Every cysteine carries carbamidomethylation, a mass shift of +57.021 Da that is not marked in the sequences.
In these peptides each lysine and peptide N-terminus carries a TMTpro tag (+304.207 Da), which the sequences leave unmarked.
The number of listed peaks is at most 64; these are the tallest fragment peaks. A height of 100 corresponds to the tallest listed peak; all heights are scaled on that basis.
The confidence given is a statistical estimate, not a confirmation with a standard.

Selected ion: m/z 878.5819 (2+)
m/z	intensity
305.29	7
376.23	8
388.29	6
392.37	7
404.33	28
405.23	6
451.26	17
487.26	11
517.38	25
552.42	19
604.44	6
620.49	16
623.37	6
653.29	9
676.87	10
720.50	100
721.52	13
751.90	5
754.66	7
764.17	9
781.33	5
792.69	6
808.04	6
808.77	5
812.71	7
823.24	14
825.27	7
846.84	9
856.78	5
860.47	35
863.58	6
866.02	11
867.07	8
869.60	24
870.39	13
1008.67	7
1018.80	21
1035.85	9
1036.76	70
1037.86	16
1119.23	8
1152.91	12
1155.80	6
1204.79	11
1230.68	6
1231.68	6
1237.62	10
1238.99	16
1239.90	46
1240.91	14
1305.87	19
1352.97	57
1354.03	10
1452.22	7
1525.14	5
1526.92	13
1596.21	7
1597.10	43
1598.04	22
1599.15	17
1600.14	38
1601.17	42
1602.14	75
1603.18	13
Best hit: VISKPATK
Match probability: 0.99
Could also be: n/a
Elemental formula: C62[13C]21H145N13[15N]6O20
Calculated monoisotopic mass: 1755.1440 Da
Precursor error: +3.0 ppm
Matched intensity: 51%
Cleavages seen: 7 of 7
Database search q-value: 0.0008
Source protein: Coiled-coil domain-containing protein 8 (CCDC8, Q9H0W5)
Position in protein: 26-33
Observed mass: 1755.149 Da
Fragment assignments: 451.26 -> y1 | 552.42 -> y2 | 623.37 -> y3 | 720.50 -> y4 | 1152.91 -> y5 | 1239.90 -> y6 | 620.49 -> y6^2 | 1352.97 -> y7 | 676.87 -> y7^2 | 404.33 -> b1 | 517.38 -> b2 | 604.44 -> b3 | 1036.76 -> b4 | 1204.79 -> b6 | 1305.87 -> b7 | 1018.80 -> b4-H2O | 376.23 -> a1 | 1008.67 -> a4 | 869.60 -> p-H2O^2 | 405.23 -> b1 isotope | 721.52 -> y4 isotope | 1037.86 -> b4 isotope | 1240.91 -> y6 isotope | 1354.03 -> y7 isotope

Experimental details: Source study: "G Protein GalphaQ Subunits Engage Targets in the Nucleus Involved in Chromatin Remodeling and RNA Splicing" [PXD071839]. Species sampled: Homo sapiens. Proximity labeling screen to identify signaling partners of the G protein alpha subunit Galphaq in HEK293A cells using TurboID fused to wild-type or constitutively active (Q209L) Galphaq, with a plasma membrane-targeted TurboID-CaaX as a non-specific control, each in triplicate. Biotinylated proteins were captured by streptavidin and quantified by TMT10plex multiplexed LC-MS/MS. The sample was digested using trypsin. Acquired on Orbitrap Fusion with CID. Fragment m/z values are accurate only to about 0.5.